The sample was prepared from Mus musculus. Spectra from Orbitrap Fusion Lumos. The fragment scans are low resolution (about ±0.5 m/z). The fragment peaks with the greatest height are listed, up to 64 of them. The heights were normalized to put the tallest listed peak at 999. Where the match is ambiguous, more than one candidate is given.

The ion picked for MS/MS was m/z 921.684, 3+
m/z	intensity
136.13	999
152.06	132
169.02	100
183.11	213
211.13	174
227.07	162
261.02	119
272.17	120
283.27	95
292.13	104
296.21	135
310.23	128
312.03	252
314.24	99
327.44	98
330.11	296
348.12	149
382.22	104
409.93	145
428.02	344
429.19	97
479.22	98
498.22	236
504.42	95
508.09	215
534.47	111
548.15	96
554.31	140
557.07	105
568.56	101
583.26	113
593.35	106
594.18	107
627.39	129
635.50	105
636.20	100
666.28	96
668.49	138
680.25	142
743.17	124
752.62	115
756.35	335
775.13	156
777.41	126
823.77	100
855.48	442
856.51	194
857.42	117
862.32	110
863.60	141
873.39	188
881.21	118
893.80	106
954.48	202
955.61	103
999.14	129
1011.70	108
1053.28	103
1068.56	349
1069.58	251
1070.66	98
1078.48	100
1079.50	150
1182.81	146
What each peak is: none made
ID: not identified
Observed mass: 2762.030 Da